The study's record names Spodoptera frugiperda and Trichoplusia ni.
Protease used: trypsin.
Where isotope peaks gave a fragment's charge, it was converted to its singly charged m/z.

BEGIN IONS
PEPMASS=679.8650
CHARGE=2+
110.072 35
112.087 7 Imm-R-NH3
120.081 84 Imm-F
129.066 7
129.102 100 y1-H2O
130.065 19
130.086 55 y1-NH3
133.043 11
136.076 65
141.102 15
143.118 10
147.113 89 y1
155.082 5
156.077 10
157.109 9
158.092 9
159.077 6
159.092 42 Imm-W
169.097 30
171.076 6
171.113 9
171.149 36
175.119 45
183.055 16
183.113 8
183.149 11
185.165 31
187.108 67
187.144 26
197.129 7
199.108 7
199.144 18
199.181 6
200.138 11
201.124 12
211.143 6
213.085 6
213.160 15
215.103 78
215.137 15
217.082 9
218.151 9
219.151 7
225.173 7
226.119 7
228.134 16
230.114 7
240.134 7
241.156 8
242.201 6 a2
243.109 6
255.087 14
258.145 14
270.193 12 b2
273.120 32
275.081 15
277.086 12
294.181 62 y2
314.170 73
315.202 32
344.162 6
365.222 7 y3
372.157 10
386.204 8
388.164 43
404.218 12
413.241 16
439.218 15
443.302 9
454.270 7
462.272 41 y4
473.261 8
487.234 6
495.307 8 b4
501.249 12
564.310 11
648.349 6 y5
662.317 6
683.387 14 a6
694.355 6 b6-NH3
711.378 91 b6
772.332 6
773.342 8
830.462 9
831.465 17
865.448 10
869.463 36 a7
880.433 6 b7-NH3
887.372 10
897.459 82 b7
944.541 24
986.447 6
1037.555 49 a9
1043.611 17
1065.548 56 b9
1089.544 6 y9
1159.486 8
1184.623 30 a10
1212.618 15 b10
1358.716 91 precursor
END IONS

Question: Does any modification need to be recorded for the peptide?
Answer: None to report.

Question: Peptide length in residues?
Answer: Residues: 11.

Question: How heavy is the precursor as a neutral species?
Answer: Using (m/z − 1.00728) × 2, the mass is 1357.715 Da.

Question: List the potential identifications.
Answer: RIPQSEWPAFK
Probability correct: 0.99
Other possibilities: none